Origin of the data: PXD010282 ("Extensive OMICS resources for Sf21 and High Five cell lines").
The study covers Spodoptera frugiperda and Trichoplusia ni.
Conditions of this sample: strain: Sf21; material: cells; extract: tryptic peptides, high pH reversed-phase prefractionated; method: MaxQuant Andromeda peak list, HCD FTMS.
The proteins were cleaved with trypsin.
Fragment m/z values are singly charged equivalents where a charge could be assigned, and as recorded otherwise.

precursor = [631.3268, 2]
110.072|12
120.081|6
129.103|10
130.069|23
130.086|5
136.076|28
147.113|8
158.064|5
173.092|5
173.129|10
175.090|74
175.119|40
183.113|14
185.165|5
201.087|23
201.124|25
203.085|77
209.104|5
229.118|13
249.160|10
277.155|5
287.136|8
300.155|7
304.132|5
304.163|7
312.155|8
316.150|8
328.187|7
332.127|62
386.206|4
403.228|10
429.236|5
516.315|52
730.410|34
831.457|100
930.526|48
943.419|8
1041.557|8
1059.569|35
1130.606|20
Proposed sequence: MAEVTVDLVER - 99%
Formula: C53H92N14O19S; Theoretical neutral mass: 1260.6384 Da; Share of listed intensity explained: 84%; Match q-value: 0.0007; Stretches of unproven order: V6-D7
Peak labels: 173.092 int AE-CO | 173.129 int VT-CO | 175.090 a2 | 175.119 y1 | 183.113 int VT-H2O | 201.087 int AE | 201.124 int VT | 203.085 b2 | 229.118 int EV | 287.136 y2-NH3 | 300.155 int AEV | 304.132 a3 | 304.163 y2 | 316.150 int TVD | 328.187 int VDL | 332.127 b3 | 386.206 y3-NH3 | 403.228 y3 | 429.236 int EVTV | 516.315 y4 | 730.410 y6 | 831.457 y7 | 930.526 y8 | 1041.557 y9-H2O | 1059.569 y9 | 1130.606 y10